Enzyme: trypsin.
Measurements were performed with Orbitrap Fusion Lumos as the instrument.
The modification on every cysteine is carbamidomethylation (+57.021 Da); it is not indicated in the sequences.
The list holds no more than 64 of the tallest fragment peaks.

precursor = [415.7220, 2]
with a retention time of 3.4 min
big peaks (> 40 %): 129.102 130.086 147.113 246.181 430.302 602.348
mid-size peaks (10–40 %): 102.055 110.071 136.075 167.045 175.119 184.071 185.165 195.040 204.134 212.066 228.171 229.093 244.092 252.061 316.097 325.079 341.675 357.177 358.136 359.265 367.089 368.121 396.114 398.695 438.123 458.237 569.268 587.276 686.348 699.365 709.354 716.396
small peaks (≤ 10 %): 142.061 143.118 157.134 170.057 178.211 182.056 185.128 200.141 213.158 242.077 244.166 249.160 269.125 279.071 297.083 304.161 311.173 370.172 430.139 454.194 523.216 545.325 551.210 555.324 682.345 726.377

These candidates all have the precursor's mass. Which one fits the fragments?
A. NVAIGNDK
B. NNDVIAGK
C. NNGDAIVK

C, namely NNGDAIVK. The b and y ions that match come to 2 for A, 6 for B and 8 for C.

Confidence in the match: 99%
Matched peaks: y1-H2O at 129.102, y1-NH3 at 130.086, y1 at 147.113, b2-NH3 at 212.066, y2-H2O at 228.171, b2 at 229.093, internal GDA at 244.092, y2 at 246.181, internal GDAI at 357.177, internal NGDA at 358.136, y3 at 359.265, y4 at 430.302, y5 at 545.325, y6 at 602.348, y7-NH3 at 699.365, y7 at 716.396